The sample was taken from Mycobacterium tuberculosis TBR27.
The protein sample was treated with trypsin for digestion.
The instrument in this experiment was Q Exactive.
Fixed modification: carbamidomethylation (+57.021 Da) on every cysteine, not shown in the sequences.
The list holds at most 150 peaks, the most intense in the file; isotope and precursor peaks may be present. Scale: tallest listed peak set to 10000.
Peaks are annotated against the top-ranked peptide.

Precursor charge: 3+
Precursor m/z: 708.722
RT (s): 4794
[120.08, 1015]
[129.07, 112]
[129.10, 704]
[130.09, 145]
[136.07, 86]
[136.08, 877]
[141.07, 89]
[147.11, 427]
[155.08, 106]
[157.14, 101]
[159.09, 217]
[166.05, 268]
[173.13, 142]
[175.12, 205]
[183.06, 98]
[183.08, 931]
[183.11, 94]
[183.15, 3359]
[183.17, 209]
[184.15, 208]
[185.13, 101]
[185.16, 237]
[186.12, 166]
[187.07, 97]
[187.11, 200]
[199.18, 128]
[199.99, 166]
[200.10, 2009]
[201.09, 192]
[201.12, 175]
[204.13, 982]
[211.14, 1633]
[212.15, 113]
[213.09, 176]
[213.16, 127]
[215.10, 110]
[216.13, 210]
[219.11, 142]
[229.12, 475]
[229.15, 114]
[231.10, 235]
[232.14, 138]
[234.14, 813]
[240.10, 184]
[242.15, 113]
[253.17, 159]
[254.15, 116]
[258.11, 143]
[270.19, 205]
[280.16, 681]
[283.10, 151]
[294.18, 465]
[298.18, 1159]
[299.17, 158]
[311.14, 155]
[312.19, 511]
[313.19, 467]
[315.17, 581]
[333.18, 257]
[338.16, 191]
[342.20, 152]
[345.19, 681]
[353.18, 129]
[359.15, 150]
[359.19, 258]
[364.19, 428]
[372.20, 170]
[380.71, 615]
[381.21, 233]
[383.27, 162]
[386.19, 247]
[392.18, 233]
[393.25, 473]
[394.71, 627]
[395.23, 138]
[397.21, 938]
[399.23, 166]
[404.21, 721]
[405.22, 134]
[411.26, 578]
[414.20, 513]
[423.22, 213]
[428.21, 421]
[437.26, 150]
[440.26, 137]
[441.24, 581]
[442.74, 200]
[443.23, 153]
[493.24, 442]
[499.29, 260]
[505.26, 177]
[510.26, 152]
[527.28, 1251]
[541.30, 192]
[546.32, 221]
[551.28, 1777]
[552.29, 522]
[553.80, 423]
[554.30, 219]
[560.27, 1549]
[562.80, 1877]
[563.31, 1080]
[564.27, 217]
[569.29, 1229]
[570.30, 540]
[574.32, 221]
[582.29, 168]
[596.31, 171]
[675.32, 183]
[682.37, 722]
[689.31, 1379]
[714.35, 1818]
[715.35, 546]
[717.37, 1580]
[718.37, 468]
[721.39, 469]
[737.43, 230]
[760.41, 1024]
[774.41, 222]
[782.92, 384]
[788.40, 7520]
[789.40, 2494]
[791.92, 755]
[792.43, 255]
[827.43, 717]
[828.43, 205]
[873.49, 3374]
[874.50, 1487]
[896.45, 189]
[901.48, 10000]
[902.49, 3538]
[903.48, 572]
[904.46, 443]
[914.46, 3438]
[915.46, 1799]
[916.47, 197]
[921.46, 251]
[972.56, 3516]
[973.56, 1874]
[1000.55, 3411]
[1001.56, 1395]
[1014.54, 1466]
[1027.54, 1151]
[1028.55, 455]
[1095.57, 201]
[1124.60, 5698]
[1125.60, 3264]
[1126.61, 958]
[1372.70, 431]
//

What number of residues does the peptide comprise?
Length: 19 residues.

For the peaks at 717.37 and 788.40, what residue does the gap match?
Gap of 71.03 observed, consistent with residue mass 71.04 for alanine (A).

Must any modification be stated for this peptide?
None.

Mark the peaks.
901.48 is b8; 788.40 is b7; 1124.60 is y10; 902.49 is b8 isotope; 972.56 is a9; 914.46 is y8; 1000.55 is b9; 873.49 is a8; 183.15 is int PL-CO; 1125.60 is y10 isotope; 789.40 is b7 isotope; 562.80 is y10^2; 973.56 is a9 isotope; 714.35 is y6; 915.46 is y8 isotope; 551.28 is y5; 211.14 is int PL; 717.37 is b6; 874.50 is a8 isotope; 1001.56 is b9 isotope; 298.18 is int PLS; 1027.54 is y9; 563.31 is y10^2 isotope; 760.41 is a7; 120.08 is immonium F; 204.13 is y2; 1126.61 is y10 2nd isotope; 183.08 is int AE-H2O; 136.08 is immonium Y; 404.21 is y4; 827.43 is y7; 129.10 is y1-H2O; 280.16 is int PLS-H2O; 394.71 is b7^2; 315.17 is y3-H2O; 411.26 is int PLSL; 903.48 is b8 2nd isotope; 715.35 is y6 isotope; 552.29 is b5-H2O; 721.39 is int PLSLYF; 718.37 is b6 isotope; 1028.55 is y9 isotope; 364.19 is int SLY; 147.11 is y1; 553.80 is y10-H2O^2; 359.19 is b6^2; 333.18 is y3; 185.16 is int LV-CO; 574.32 is int PLSLY; 554.30 is y10-H2O^2 isotope; 184.15 is int PL-CO isotope; 270.19 is b2; 828.43 is y7 isotope; 187.11 is y2-NH3; 442.74 is b8-NH3^2; 916.47 is y8 2nd isotope; 201.09 is int AE; 896.45 is y8-H2O; 240.10 is int AEG-H2O; 505.26 is y9-H2O^2; 201.12 is int LS; 186.12 is y2-H2O; 253.17 is b2-NH3; 311.14 is int YF; 443.23 is b8-NH3^2 isotope; 130.09 is y1-NH3; 258.11 is int AEG; 173.13 is int LS-CO; 219.11 is int FA; 405.22 is y4 isotope; 213.16 is int LV; 212.15 is int PL isotope; 157.14 is int AL-CO; 185.13 is int AL; 187.07 is int EG; 183.11 is int LS-H2O

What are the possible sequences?
IREGNFALVPLSLYFAEGK
Probability correct: 0.99